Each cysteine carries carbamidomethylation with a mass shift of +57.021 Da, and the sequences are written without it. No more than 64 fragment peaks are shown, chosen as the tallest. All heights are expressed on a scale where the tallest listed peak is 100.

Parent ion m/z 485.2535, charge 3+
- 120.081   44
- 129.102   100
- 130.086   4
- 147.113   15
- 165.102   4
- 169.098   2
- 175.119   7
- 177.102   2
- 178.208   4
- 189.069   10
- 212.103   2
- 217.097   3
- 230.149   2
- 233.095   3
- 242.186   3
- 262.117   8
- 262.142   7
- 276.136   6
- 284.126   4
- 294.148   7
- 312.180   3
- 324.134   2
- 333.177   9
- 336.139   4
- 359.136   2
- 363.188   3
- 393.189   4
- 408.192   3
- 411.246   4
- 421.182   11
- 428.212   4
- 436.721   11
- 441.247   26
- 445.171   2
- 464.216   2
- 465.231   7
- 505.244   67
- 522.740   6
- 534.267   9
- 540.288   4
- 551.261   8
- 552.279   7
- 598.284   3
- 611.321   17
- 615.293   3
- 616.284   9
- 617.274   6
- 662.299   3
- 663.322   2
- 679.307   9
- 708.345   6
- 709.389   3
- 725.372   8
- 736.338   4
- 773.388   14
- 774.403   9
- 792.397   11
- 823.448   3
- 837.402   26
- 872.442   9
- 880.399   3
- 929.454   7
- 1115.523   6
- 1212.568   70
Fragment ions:
y1 +K	147.113
y2 +D	262.142
y3 +A	333.177
y4 +M	464.216
y6 +QS	679.307
y7 +I	792.397
y8 +H	929.454
y8++	465.231
y9++ +D	522.740
y10 +A	1115.523
y11 +P	1212.568
b2 +IK	242.186
y1-H2O	129.102
y1-NH3	130.086
y11-NH3++	598.284
b10-H2O++	552.279
internal PAD	284.126
internal PADH	421.182
internal PADHI	534.267
Proposed peptide: IKPADHIQSMADK
Match confidence: very high
Could also be: -
Calculated mass: 1452.7395 Da
Error: -0.6 ppm
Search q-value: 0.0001
Neutral mass: 1452.739 Da

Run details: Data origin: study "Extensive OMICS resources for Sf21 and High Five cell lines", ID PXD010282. The study covers Spodoptera frugiperda and Trichoplusia ni. Digestion protease: trypsin. The software merged each recognised isotope cluster into one peak at charge 1.